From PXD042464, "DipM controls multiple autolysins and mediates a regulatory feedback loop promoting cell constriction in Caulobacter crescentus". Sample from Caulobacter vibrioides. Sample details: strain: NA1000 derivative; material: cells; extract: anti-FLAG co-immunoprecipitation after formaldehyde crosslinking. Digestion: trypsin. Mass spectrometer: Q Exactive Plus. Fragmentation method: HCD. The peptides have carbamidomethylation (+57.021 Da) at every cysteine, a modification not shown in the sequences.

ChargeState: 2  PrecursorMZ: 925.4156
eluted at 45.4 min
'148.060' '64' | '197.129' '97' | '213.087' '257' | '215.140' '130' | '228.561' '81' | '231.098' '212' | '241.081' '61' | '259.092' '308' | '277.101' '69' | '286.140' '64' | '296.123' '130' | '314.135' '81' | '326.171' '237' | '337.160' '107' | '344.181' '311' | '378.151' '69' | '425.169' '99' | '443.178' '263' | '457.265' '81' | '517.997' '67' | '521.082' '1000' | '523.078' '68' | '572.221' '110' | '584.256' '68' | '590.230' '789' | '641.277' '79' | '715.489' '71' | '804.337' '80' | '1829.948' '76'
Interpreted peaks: 148.060 (y1) | 277.101 (y2) | 378.151 (y3) | 590.230 (y5) | 215.140 (b2) | 344.181 (b3) | 457.265 (b4) | 259.092 (y2-18) | 572.221 (y5-18) | 197.129 (b2-18) | 326.171 (b3-18) | 213.087 (PD internal) | 231.098 (TE internal) | 296.123 (PDT-18 internal) | 314.135 (PDT internal) | 443.178 (PDTE internal) | 584.256 (PDEEL internal)
Best match: LTEIYGPDEELPDTEE (confidence 0.90)
Monoisotopic mass: 1848.8153 Da
Matched intensity: 64%
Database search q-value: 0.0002
Species: Caulobacter vibrioides
Cleavage: one end was not made by the enzyme
Stretches of unproven order: L1-T2, Y5-L11, P12-D13